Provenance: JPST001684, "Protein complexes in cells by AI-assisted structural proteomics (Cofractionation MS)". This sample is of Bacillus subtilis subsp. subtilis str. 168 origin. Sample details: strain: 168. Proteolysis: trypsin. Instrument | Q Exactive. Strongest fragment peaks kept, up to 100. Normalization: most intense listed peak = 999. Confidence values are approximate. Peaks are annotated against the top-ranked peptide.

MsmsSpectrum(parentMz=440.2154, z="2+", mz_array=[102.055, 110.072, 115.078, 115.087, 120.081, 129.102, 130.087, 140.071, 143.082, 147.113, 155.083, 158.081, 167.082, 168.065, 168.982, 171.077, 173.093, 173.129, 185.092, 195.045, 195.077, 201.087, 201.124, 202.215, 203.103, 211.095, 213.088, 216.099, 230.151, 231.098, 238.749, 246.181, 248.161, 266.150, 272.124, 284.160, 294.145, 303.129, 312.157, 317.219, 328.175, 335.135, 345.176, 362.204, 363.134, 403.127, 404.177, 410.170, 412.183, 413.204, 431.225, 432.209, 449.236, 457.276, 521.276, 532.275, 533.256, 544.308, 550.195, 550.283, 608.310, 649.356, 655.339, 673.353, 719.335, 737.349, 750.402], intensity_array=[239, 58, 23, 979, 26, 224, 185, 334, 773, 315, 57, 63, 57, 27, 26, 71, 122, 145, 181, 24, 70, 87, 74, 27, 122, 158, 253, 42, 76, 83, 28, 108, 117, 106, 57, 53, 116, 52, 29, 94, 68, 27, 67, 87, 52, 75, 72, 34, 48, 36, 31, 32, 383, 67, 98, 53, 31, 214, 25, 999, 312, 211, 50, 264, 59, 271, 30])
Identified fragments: [(147.113, "y1"), (246.181, "y2"), (317.219, "y3"), (521.276, "y5"), (608.310, "y6"), (737.349, "y7"), (143.082, "b2"), (272.124, "b3"), (129.102, "y1-H2O"), (130.087, "y1-NH3"), (457.276, "y5-CH4SO"), (544.308, "y6-CH4SO"), (673.353, "y7-CH4SO"), (719.335, "y7-H2O"), (115.087, "a2"), (363.134, "internal SGM[Oxidation]A"), (102.055, "immonium E")]
Peptide: AAESGM[Oxidation]AVK - 99%
PTMs: oxidation on M6
Elemental formula: C35H62N10O14S
Precursor mass error: -0.6 ppm
Matched intensity: 46%
Cleavages seen: 6 of 8
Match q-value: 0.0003
Taxon: Bacillus subtilis